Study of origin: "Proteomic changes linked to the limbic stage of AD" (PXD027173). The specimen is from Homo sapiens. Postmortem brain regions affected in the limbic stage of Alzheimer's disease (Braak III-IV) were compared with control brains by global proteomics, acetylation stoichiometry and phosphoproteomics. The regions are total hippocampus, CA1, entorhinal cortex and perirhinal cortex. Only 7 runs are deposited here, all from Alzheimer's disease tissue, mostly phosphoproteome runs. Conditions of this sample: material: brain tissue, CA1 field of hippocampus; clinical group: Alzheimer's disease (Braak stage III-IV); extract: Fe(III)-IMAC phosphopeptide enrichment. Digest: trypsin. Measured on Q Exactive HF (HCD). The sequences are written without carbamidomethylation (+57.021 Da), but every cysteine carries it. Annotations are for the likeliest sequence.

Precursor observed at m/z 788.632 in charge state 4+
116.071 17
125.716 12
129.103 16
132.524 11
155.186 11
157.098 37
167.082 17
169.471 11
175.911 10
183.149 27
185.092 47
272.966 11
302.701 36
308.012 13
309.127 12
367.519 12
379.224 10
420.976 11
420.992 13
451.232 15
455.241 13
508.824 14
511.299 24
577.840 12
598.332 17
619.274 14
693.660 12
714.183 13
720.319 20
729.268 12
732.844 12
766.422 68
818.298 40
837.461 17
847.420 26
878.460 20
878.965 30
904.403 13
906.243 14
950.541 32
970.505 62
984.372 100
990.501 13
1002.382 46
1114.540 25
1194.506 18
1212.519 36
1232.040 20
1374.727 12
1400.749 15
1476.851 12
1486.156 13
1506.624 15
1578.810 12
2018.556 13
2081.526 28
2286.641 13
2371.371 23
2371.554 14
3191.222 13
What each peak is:
  511.299 y5
  598.332 y6
  766.422 y8
  837.461 y9
  950.541 y10
  878.460 y18²⁺
  970.505 y20²⁺
  818.298 b7
  1002.382 b9
  1212.519 b11
  720.319 b7-H3PO4
  904.403 b9-H3PO4
  984.372 b9-H2O
  1114.540 b11-H3PO4
  1194.506 b11-H2O
  157.098 internal-PS-CO
  167.082 internal-PS-H2O
  185.092 internal-PS
  878.965 y18²⁺ 13C
Suggested sequence: T(+79.97)PSPPEEPSPLPSPTASPNHTLAPASPAPAR (0.50); alternatively TPS(+79.97)PPEEPSPLPSPTASPNHTLAPASPAPAR (0.35)
The site of the modification is ambiguous.
Protein match: Amphiphysin (AMPH, P49418); Measured neutral mass: 3150.499 Da